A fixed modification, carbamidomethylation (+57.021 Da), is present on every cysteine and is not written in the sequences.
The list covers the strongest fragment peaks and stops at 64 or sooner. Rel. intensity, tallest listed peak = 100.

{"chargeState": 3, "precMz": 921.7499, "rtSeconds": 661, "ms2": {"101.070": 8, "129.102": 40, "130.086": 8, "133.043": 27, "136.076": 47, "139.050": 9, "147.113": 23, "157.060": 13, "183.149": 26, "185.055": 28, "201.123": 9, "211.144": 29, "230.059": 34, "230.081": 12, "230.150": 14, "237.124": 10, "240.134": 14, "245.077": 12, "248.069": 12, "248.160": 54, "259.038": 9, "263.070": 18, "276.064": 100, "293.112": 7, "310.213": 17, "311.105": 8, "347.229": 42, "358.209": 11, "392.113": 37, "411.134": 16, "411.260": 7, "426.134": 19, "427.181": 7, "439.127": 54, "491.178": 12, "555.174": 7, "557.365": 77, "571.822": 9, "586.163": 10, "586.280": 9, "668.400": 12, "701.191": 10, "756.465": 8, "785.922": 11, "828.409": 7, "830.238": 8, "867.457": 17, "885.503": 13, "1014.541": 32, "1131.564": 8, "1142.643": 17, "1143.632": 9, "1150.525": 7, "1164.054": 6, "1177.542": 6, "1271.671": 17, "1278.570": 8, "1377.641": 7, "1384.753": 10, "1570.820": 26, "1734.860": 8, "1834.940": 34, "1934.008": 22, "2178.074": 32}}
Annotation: y1 (147.113) | y2 (248.160) | y3 (347.229) | y5 (557.365) | y7 (756.465) | y8 (885.503) | y9 (1014.541) | y10 (1142.643) | y10 2+ (571.822) | y11 (1271.671) | y12 (1384.753) | y14 (1570.820) | y14 2+ (785.922) | y15 2+ (867.457) | y16 (1834.940) | y17 (1934.008) | y19 (2178.074) | b2 (276.064) | b3 (439.127) | b4 (586.163) | b5 (701.191) | b6 (830.238) | y1-H2O (129.102) | y1-NH3 (130.086) | y2-H2O (230.150) | y6-NH3 (668.400) | a1 (133.043) | a2 (248.069) | a3 (411.134) | internal PI-CO (183.149) | internal VT (201.123) | internal PI (211.144) | internal DE (245.077) | internal M[Oxidation]D (263.070) | internal PIV (310.213) | internal YM[Oxidation] (311.105) | internal M[Oxidation]DE (392.113) | internal PIVT (411.260) | internal DYM[Oxidation] (426.134) | internal M[Oxidation]DEV (491.178) | internal YM[Oxidation]DE (555.174) | immonium Q (101.070) | immonium Y (136.076)
Likeliest peptide: CDYM[Oxidation]DEVTYGELEKEEAQPIVTK - 99%
Elemental formula: C118H183N27O45S2 | Precursor mass error: -0.9 ppm | Matched intensity: 82% | Bond coverage: 18 of 22 | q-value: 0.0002 | Order not shown by the fragments: C1-D2, G10-E11, A17-Q18, P19-I20

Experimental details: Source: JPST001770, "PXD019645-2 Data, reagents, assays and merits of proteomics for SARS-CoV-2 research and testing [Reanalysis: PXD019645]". Proteolysis was carried out with trypsin. The instrument used was Orbitrap Fusion Lumos.